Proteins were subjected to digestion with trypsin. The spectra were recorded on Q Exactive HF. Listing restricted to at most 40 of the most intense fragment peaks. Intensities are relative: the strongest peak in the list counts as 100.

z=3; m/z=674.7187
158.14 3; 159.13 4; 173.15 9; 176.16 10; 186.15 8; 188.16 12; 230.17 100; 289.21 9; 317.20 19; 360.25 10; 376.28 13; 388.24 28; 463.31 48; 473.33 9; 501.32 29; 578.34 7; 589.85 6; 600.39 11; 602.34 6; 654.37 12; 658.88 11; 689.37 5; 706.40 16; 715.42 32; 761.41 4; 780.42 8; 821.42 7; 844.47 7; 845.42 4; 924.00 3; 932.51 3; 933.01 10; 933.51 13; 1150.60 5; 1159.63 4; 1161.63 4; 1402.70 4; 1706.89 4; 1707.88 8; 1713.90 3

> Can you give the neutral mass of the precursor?
2021.134 Da, which is the difference m/z − 1.00728 multiplied by 3.

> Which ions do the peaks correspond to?
mz,ion
376.28,y1
463.31,y2
578.34,y3
706.40,y4
821.42,y5
589.85,y6(2+)
654.37,y7(2+)
761.41,y9(2+)
317.20,b1
388.24,b2
501.32,b3
600.39,b4
715.42,b5
844.47,b6
658.88,b8(2+)
780.42,b10(2+)
689.37,y4-17
289.21,a1
360.25,a2
473.33,a3
602.34,internal DEK(+229.16)
230.17,whole tag

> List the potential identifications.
{"(+229.16)-SALVDEK(+229.16)DQDSK(+229.16)": 0.99}

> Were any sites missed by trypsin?
Missed sites: 1, after K7.

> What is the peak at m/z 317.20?
m/z 317.20 is identified as b1, representing the first residue (S), charge 1+.

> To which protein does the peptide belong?
Glutaredoxin-related protein 5, mitochondrial (Glrx5, Q80Y14), residues 141 to 152.